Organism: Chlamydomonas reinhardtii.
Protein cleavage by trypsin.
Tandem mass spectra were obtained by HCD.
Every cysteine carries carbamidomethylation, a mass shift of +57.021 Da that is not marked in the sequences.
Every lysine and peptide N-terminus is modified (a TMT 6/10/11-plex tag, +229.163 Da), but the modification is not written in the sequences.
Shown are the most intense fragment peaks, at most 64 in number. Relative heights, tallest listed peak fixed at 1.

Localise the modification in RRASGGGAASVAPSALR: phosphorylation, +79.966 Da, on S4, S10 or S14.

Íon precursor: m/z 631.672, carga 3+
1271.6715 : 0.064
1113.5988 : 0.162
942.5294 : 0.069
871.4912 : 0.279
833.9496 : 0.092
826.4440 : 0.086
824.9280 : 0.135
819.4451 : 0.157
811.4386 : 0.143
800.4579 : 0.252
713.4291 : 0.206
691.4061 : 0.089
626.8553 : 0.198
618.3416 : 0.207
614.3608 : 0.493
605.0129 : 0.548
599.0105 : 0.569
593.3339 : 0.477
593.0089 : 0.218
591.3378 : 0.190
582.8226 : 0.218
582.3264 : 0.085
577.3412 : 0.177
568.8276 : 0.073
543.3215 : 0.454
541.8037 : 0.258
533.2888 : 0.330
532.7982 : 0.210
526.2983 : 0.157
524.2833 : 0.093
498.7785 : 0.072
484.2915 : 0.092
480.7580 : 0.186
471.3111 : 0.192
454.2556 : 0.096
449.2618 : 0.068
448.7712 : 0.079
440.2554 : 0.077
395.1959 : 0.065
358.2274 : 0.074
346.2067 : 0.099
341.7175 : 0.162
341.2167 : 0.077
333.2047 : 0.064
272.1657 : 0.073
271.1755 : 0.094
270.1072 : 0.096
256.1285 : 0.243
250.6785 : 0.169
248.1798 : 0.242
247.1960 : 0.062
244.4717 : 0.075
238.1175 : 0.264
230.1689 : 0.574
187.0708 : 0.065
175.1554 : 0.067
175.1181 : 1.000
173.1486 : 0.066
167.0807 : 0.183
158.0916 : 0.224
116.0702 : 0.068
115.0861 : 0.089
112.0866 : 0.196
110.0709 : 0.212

There is a fit between y8 at 800.4579 and y13 at 1113.5988 and S4, and none between y8 at 800.4579 and y13 at 1113.5988 and S10. Checked against y5 at 543.3215, y6 at 614.3608 and y8 at 800.4579: S4 fits, no fit for S14. The site turns out to be S4: RRAS(ph)GGGAASVAPSALR.

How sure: 0.99
Assignments: y1 (175.1181), tag ion (230.1689), p-H3PO4^3 (599.0105), y6 (614.3608), y5 (543.3215), y9 (871.4912), int. APS-H2O (238.1175), b10-H3PO4^2 (541.8037), y8 (800.4579), int. APS (256.1285), y1-NH3 (158.0916), y7 (713.4291), b12-H3PO4^2 (626.8553), imm(R-NH3) (112.0866), b11-H3PO4^2 (591.3378), b4-H3PO4^2 (341.7175), y13 (1113.5988), y5-NH3 (526.2983), y2-NH3 (271.1755), y5^2 (272.1657), y10 (942.5294)